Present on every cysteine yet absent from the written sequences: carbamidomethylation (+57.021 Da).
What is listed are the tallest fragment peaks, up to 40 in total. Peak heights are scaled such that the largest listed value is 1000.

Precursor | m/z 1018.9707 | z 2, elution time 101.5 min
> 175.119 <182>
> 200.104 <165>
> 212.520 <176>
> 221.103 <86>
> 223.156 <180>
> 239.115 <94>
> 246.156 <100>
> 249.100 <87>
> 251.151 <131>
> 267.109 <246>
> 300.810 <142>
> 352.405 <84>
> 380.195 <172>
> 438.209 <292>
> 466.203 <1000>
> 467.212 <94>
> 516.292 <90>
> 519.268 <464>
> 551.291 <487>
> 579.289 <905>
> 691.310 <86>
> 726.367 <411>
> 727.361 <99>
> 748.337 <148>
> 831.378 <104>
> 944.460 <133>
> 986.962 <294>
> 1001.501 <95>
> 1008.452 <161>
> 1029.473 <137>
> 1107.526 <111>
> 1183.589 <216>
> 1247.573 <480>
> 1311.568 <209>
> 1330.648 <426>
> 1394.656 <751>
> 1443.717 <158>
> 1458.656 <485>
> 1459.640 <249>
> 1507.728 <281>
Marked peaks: y1 +R (175.119) | y2 +A (246.156) | y4 +WS (519.268) | y6 +ND (748.337) | y8 +LM(+15.99) (1008.452) | y9 +V (1107.526) | y11 +GM(+15.99) (1311.568) | y12 +F (1458.656) | b2 +AQ (200.104) | b4 +EH (466.203) | b5 +I (579.289) | b6 +F (726.367) | b9 +GM(+15.99)V (1029.473) | y7-CH4SO (831.378) | y8-CH4SO (944.460) | y12-CH4SO (1394.656) | y13-CH4SO (1507.728) | a4 (438.209) | a5 (551.291) | int HI-CO (223.156) | int EH-CO (239.115) | int EH-H2O (249.100) | int HI (251.151) | int EH (267.109) | int EHI (380.195)
Peptide candidates:
1. AQEHIFGM(+15.99)VLM(+15.99)NDWSAR (0.99)
Chemical formula: C88H133N25O27S2
Calculated monoisotopic mass: 2035.9244 Da
Mass error: +1.2 ppm
Intensity explained: 73%
Cleavages seen: 10 of 16
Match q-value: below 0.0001
Protein's organism: Rattus norvegicus
Residues the ladder does not order: A1-Q2, E3-H4, G7-M8, L10-M11, N12-D13, W14-S15

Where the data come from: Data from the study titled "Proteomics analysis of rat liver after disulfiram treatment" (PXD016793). Taxonomy: Rattus norvegicus. Experimental condition: strain: Sprague-Dawley; material: liver; treatment: disulfiram; dose: 100 mg/kg body weight; medium: standard diet; time: 12 weeks. The sample was digested using trypsin. Instrument and fragmentation method: Q Exactive, HCD.